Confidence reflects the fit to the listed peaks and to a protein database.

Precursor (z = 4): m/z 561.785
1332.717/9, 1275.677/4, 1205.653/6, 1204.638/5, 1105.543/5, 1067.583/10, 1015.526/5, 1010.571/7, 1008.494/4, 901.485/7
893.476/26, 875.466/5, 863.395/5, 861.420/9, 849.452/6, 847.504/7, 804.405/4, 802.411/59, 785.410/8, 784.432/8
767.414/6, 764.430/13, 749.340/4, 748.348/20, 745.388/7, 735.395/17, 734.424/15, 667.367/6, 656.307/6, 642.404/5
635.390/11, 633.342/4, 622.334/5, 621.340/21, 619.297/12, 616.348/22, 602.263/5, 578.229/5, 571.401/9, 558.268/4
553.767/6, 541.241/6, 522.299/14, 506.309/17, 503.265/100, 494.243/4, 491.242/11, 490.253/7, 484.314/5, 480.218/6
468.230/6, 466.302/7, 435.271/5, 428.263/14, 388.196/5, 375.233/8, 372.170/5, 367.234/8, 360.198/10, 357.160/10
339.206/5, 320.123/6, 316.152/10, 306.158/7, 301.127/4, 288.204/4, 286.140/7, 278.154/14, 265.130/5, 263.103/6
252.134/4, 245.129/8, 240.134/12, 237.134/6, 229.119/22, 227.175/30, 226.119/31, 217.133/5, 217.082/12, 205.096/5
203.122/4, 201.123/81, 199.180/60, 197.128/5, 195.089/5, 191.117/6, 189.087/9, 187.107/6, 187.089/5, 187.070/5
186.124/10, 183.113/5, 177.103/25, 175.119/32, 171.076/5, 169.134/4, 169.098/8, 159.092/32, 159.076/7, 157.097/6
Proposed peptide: AGFDGVEVHGAHGYLLDAFLR (strong, 90%)
Calculated monoisotopic mass: 2243.1124 Da
Intensity explained: 14%
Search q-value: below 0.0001
Taxon: Cupriavidus metallidurans
Order not shown by the fragments: A1-V6, E7-V8
Matched peaks: 175.12 y1; 288.20 y2; 435.27 y3; 506.31 y4; 621.34 y5; 734.42 y6; 735.40 y13++; 847.50 y7; 849.45 y15++; 1010.57 y8; 1067.58 y9; 1204.64 y10; 1275.68 y11; 1332.72 y12
Probable co-eluting peptide: SEVMMPFLEQMGQR/3 at m/z 561.60, with 217.08 b2; 316.15 b3; 360.20 y3; 491.24 y4; 578.23 b5; 619.30 y5; 1008.49 y8; 1105.54 y9

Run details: The biological source of the sample is Cupriavidus metallidurans CH34. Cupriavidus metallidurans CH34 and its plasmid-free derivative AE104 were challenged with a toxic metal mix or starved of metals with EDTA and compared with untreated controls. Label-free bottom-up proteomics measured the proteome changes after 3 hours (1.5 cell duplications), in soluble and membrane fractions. Proteolysis: trypsin. Which instrument and fragmentation? Orbitrap Exploris 480 and HCD.